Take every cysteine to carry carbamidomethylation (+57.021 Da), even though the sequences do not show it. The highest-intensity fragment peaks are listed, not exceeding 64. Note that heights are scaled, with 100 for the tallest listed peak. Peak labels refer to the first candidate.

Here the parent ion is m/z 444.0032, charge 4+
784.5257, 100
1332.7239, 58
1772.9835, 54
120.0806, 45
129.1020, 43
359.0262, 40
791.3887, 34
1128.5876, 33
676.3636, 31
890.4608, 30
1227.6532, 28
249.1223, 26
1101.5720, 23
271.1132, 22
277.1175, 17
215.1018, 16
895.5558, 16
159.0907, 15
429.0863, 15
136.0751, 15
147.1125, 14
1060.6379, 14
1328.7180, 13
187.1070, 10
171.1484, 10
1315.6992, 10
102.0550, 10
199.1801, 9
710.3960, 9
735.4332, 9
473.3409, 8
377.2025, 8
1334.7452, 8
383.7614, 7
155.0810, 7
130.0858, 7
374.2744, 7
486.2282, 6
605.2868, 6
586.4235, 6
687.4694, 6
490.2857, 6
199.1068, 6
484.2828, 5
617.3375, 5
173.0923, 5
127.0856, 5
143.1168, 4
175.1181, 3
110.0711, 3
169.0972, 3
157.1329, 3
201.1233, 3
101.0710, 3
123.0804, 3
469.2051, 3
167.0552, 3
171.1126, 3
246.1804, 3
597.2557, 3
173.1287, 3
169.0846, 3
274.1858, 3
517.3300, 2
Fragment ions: y1+ = 147.1125 | y2+ = 246.1804 | y3+ = 374.2744 | y4+ = 473.3409 | y5+ = 586.4235 | y6+ = 687.4694 | y7+ = 784.5257 | y9+ = 1060.6379 | b4+ = 486.2282 | y1-H2O+ = 129.1020 | y1-NH3+ = 130.0858 | y7-H2O++ = 383.7614 | y8-H2O+ = 895.5558 | b4-NH3+ = 469.2051 | b6-NH3+ = 597.2557 | prec+ = 1772.9835 | Q immonium = 101.0710 | E immonium = 102.0550 | F immonium = 120.0806
First choice: DNKQAGVFEPTIVKVK
Posterior probability: 0.99
Other possibilities: -
Mods: none
Molecular formula: C80H133N21O24
Error: +0.3 ppm
Matched intensity: 38%
Precursor neutral mass: 1771.984 Da

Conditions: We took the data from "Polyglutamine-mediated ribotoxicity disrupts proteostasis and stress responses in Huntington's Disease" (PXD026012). Organisms in this study: Homo sapiens and Mus musculus. The study asks how polyglutamine-expanded huntingtin disrupts translation, leading to ribosome pausing, collisions and eIF5A depletion in Huntington's disease models. Proteomics was done on isolated polysomes, including RNase-digested polysomes, and on detergent-resistant aggregate fractions from HD mouse brain and cultured cells. Recorded for this sample: method: HCD, Orbitrap MS/MS peak list (MaxQuant). The peptides come from proteins digested with trypsin. Peaks come from MaxQuant's processed lists, in which most multiply charged fragments are given as 1+.